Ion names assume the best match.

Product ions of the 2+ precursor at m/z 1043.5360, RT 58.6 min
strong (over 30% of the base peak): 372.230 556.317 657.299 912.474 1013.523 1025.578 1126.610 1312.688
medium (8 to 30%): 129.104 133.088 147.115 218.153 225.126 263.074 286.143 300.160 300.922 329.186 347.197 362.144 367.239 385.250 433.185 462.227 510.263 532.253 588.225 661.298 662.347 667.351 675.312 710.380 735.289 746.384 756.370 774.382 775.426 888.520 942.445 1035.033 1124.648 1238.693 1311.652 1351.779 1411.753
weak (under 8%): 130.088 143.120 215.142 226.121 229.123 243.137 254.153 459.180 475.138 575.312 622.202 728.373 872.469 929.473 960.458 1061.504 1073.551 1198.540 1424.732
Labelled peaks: y1 +K 147.12, y2 +A 218.15, y3 +E 347.20, y4 +D 462.23, y5 +L 575.31, y6 +S 662.35, y7 +L 775.43, y8 +L 888.52, y9 +H 1025.58, y10 +V 1124.65, y11 +N 1238.69, y12 +L 1351.78, y16(2+) 929.47, b2 +LD 229.12, b4 +DD 459.18, b5 +E 588.23, b6 +F 735.29, b9 +LNV 1061.50, b10 +H 1198.54, b11 +L 1311.65, b12 +L 1424.73, y1-H2O 129.10, y1-NH3 130.09, y3-H2O 329.19, precursor-NH3(2+) 1035.03, int. DDDE 475.14
Peptide call: LDDDEFLNVHLLSLDEAK, probability 99%
Modified residues: none; Chemical formula: C92H144N22O33; Error: +14.8 ppm; Matched intensity: 31%; Bonds covered: 15 of 17; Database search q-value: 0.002; Precursor neutral mass: 2085.057 Da
Likely co-fragmented peptide: ELGIDM(ox)VWLTPMQPSPQK (2+, m/z 1043.52): b2 243.14, b3 300.16, y3 372.23, y5 556.32, b6 675.31, b7 774.38, y8 912.47, b8 960.46, y9 1013.52, b9 1073.55, y10 1126.61, y11 1312.69, y12 1411.75

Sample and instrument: Sample details: material: bacterial cells; medium: meat simulation medium; time: exponential growth phase. Enzyme used for proteolysis: trypsin. Data were collected with HCD fragmentation on Q Exactive HF-X.